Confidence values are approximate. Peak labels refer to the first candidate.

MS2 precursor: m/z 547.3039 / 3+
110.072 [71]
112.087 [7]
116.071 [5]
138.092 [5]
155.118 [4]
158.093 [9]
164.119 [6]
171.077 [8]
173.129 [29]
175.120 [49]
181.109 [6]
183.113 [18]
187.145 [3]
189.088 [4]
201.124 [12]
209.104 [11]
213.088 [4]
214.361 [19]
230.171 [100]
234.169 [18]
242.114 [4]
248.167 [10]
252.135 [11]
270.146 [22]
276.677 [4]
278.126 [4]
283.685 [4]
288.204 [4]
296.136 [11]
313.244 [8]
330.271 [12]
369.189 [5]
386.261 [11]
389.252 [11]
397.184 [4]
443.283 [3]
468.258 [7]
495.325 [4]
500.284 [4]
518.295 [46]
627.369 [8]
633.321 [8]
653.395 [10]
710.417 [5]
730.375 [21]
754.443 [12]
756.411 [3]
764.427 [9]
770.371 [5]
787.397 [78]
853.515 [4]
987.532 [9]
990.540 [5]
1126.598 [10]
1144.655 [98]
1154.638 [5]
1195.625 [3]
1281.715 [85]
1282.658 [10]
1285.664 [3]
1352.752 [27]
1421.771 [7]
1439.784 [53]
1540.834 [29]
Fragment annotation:
175.120: y1 +R
288.204: y2 +L
389.252: y3 +T
518.295: y4 +E
633.321: y5 +D
730.375: y6 +P
787.397: y7 +G
1144.655: y8 +K[TMT6plex]
1281.715: y9 +H
1352.752: y10 +A
1439.784: y11 +S
1540.834: y12 +T
201.124: b2 +VT
853.515: b6
158.093: y1-NH3
500.284: y4-H2O
770.371: y7-NH3
1421.771: y11-H2O
183.113: b2-H2O
270.146: b3-H2O
173.129: a2
171.077: int(TS-H2O)
181.109: int(AH-CO)
189.088: int(TS)
209.104: int(AH)
213.088: int(PD)
278.126: int(SAH-H2O)
296.136: int(SAH)
397.184: int(TSAH)
495.325: int(HK[TMT6plex])
627.369: int(K[TMT6plex]GPD)
653.395: int(SAHK[TMT6plex])
110.072: imm H
112.087: imm R-NH3
230.171: intact tag
Proposed sequence: VTSAHK[TMT6plex]GPDETLR
Match confidence: firm
PTMs: a TMT 6/10/11-plex tag on K6
Formula: C67[13C]4H119N20[15N]O23
Calculated monoisotopic mass: 1638.8892 Da
Mass error: +0.4 ppm
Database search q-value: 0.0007
From protein: Bifunctional phosphoribosylaminoimidazole carboxylase/phosphoribosylaminoimidazole succinocarboxamide synthetase (PAICS, P22234)
Organism: Homo sapiens
Order not shown by the fragments: none

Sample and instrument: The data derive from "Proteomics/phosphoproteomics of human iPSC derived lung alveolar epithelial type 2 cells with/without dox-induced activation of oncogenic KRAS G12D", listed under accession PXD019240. The biological source of the sample is Homo sapiens. Human iPSC-derived alveolar epithelial type 2 cells (iAEC2s) engineered with a doxycycline-inducible oncogenic KRAS G12D cassette were used to model the earliest events of lung adenocarcinoma initiation. Dox-exposed and vehicle-exposed cells were compared by TMT-labelled deep proteomics and phosphoproteomics; all eight samples were pooled in one TMT set, so every run holds both conditions. Sample conditions: strain: iPSC line with NKX2-1 GFP and SFTPC tdTomato reporters; material: iPSC-derived alveolar epithelial type 2 cells; genotype: doxycycline-inducible KRAS G12D in AAVS1; extract: whole proteome; tmt mix: doxycycline vs vehicle. The peptides result from digestion with trypsin. Instrument | Q Exactive HF-X. Peaks come from MaxQuant's processed lists, in which most multiply charged fragments are given as 1+.